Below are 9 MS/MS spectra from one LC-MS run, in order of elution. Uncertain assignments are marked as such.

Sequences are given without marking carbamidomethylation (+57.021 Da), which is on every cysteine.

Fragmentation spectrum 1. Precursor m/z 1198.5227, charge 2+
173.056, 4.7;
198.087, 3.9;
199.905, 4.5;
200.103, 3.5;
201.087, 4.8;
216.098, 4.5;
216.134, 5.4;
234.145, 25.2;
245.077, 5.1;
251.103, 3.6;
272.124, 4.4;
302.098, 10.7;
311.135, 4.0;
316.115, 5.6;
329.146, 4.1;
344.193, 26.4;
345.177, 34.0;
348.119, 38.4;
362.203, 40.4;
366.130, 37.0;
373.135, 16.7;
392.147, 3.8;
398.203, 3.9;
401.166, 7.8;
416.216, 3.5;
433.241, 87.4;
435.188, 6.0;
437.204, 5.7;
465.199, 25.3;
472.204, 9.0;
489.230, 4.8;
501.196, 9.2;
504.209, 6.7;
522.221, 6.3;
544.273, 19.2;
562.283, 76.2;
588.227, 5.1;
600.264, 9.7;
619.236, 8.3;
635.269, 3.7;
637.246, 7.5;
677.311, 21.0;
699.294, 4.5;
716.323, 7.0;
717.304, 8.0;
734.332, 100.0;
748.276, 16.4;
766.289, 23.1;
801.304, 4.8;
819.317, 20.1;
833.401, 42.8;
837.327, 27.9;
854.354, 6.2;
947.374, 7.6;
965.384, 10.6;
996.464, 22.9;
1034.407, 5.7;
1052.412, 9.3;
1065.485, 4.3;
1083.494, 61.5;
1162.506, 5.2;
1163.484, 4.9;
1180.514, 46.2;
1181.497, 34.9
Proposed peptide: none found

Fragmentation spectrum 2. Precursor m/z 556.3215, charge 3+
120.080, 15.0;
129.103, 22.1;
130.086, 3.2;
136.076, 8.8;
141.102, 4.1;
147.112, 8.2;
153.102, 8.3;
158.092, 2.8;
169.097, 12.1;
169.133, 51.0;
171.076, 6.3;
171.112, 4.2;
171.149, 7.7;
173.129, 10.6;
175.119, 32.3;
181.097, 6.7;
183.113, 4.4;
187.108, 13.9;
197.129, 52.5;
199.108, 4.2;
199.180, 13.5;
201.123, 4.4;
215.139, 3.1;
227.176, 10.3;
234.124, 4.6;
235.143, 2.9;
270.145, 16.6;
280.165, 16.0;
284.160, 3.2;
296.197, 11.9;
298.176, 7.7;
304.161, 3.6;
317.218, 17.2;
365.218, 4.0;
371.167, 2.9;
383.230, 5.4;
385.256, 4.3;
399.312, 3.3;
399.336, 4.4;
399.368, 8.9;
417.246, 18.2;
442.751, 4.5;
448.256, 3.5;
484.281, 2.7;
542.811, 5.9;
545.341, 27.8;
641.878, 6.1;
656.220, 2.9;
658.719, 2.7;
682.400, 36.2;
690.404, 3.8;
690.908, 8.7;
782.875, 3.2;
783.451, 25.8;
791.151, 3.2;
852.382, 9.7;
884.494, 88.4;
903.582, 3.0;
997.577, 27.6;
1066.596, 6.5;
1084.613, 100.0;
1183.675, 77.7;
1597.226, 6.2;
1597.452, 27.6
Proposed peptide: not identified

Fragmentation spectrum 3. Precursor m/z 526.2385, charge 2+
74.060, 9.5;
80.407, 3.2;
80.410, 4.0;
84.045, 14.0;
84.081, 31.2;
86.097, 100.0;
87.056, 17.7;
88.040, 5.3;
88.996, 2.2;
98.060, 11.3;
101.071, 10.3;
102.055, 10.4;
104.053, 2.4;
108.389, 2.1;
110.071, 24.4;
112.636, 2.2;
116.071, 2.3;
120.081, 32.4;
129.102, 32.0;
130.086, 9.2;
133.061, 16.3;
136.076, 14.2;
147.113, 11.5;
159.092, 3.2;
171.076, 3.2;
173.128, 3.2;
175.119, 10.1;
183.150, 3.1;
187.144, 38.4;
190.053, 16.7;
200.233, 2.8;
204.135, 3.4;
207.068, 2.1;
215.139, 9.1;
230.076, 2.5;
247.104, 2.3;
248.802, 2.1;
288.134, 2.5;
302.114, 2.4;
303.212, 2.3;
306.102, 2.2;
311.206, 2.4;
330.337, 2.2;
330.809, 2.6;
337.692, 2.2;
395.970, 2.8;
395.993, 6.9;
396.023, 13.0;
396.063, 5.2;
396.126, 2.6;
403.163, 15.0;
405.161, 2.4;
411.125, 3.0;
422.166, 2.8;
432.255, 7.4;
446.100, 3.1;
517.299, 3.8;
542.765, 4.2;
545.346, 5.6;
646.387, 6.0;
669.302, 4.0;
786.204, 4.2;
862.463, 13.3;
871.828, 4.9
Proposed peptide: none found

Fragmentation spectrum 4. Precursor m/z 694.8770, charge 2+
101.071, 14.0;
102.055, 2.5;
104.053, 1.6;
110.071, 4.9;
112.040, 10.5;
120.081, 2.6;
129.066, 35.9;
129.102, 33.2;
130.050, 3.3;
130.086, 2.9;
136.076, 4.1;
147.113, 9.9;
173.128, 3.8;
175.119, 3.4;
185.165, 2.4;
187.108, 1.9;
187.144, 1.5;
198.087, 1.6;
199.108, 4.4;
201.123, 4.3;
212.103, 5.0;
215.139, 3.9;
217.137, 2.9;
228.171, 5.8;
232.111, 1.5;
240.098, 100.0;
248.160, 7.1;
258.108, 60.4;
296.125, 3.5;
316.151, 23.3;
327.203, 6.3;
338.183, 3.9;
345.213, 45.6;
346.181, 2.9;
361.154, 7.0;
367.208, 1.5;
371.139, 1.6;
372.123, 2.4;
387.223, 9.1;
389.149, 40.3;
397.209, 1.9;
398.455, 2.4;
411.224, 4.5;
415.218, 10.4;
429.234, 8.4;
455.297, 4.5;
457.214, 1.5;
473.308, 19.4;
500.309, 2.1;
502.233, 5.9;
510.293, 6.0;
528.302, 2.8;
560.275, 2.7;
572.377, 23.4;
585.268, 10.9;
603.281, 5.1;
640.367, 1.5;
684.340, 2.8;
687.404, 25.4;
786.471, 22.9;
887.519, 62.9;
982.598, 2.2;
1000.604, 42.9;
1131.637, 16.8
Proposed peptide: not identified

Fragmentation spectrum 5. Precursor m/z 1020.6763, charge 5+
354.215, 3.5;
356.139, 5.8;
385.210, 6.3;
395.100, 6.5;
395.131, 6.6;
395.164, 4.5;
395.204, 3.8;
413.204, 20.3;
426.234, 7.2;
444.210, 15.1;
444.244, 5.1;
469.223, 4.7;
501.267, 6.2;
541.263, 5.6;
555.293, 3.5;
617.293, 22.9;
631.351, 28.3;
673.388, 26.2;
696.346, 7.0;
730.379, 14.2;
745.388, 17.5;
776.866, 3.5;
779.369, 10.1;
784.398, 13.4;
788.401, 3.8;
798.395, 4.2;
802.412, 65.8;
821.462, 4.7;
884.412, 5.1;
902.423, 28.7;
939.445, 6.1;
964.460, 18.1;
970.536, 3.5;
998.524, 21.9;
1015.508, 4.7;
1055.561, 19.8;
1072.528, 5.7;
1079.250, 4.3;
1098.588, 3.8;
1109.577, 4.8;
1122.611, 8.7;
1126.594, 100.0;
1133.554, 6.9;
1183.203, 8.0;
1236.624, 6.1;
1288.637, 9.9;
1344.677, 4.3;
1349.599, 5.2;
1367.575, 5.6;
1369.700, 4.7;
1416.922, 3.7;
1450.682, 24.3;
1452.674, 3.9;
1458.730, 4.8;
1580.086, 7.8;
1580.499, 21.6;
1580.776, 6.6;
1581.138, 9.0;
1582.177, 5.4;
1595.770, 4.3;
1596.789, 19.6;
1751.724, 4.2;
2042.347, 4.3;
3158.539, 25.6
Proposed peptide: not identified

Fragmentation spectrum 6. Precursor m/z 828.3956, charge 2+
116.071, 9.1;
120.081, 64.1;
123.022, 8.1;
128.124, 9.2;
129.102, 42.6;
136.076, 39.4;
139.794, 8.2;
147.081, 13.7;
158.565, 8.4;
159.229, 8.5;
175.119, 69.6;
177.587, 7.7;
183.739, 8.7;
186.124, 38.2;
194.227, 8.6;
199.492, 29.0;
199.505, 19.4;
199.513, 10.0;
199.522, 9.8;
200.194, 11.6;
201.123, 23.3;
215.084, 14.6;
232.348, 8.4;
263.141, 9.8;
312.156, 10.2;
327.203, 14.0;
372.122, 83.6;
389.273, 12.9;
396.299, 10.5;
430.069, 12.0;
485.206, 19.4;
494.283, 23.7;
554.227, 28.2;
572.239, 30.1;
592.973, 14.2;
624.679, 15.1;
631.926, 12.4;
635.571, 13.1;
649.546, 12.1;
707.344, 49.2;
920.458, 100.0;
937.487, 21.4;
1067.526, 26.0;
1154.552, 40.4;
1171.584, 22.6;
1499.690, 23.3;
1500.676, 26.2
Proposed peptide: unknown

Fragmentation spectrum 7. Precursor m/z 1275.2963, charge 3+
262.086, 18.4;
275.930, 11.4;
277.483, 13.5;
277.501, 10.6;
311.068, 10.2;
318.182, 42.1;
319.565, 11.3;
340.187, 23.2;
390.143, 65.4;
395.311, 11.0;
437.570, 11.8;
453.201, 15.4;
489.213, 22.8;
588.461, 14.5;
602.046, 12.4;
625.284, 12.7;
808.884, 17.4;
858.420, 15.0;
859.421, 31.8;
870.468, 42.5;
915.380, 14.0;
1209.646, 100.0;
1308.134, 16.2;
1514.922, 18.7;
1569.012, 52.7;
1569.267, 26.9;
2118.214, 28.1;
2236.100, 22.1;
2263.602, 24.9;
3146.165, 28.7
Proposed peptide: unassigned

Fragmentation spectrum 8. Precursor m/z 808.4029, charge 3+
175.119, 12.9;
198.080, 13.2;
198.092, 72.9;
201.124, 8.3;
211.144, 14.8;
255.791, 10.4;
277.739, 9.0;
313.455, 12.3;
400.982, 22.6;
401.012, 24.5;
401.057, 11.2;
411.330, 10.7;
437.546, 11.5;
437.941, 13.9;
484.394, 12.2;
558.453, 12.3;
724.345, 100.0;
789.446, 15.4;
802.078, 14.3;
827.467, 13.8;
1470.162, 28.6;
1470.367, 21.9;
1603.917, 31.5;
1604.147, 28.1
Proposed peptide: unidentified

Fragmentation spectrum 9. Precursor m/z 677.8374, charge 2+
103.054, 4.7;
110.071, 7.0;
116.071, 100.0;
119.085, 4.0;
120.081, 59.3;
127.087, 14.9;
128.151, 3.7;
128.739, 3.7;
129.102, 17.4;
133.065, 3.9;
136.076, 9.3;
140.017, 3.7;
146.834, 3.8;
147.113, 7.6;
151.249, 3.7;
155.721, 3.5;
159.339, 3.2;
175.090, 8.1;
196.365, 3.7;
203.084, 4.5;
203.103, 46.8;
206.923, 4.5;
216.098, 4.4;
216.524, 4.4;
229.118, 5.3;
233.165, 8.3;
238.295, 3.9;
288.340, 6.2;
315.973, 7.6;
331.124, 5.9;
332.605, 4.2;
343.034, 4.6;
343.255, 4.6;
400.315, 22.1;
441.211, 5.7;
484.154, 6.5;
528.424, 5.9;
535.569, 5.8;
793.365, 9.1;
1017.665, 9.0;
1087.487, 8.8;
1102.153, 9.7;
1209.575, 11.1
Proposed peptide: AMSQDIFVFLSP - 45%
Fragment ions: 116.071: y1+; 203.103: y2+; 203.084: b2+; 793.365: b7+; 175.090: a2+; 216.098: int(SQ); 229.118: int(DI); 331.124: int(SQD); 120.081: immonium F

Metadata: Sample species: Schistosoma mansoni. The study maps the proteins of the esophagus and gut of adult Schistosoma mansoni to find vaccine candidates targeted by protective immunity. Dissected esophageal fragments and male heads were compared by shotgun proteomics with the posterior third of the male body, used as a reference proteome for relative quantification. Conditions of this sample: material: esophageal fragment; time: adult, 45 days after mouse infection. Peptides were generated by digestion with trypsin.